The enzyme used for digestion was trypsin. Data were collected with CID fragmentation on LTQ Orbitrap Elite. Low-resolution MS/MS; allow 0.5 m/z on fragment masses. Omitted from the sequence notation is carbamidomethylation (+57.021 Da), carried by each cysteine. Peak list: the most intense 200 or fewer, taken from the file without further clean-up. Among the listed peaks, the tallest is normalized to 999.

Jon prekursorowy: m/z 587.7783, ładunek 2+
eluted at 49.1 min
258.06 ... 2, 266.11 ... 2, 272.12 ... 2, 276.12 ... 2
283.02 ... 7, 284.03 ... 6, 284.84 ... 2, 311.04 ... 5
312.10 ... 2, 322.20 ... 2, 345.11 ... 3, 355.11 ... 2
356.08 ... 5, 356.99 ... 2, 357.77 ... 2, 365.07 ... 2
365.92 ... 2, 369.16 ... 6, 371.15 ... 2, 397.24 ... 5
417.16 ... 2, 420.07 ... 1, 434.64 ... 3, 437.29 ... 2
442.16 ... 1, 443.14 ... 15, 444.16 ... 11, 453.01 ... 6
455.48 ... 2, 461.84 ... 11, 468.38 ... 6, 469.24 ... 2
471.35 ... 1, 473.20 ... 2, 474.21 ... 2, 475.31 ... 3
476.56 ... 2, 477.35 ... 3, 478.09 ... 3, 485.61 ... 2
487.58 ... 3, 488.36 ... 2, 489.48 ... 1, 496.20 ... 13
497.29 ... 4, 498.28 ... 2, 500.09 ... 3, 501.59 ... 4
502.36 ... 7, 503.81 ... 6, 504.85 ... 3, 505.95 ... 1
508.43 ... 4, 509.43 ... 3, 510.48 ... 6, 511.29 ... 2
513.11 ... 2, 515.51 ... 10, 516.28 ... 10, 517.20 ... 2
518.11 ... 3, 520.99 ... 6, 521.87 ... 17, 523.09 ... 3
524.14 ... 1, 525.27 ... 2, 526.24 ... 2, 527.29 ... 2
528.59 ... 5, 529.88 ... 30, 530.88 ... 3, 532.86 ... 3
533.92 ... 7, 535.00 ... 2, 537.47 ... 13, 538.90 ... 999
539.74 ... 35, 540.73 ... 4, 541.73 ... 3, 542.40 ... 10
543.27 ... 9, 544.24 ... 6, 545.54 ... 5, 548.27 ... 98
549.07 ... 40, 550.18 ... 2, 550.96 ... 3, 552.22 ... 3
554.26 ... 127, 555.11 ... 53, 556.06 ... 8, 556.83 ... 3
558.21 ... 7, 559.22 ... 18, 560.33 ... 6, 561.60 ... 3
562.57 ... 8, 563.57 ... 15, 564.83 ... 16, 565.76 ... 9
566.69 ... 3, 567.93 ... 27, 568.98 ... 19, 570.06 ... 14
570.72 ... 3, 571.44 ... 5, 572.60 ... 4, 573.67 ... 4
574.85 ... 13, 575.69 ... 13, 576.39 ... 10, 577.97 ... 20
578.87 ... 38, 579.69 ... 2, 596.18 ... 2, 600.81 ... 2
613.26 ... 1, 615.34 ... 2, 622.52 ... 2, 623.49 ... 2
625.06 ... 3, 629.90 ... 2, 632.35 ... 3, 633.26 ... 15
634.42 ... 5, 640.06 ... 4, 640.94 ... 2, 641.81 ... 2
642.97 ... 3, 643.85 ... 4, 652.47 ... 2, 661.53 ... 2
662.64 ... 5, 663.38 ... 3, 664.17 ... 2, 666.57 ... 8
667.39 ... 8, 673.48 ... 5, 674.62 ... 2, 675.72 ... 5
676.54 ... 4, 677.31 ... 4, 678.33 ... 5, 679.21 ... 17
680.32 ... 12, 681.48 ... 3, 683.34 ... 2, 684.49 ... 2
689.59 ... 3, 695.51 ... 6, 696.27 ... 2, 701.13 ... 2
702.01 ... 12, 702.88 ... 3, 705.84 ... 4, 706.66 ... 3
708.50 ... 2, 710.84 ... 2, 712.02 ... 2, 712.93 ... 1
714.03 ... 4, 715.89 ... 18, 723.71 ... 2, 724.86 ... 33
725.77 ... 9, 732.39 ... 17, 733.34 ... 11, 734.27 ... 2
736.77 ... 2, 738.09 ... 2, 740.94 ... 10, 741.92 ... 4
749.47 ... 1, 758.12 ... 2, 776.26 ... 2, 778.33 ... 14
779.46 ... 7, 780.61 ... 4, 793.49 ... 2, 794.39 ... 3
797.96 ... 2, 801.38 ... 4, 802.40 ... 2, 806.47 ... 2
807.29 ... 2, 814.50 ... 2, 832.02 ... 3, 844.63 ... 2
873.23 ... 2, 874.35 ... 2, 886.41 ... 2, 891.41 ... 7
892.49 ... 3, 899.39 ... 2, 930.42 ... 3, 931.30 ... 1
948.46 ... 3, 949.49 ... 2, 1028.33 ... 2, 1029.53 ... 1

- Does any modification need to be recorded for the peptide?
  Yes. Modification(s): phosphorylation on S8.

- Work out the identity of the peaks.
  538.90 (precursor-H3PO4++), 578.87 (precursor-H2O++)

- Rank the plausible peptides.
  #1 GPELVHVS[Phospho]EK - high

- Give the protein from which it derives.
  Disks large homolog 2 (Dlg2, Q91XM9), residues 38 to 47 (shared; other genes: 1).

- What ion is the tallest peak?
  The peak at m/z 538.90 is the ion precursor-H3PO4++, which here means the whole peptide after loss of phosphoric acid.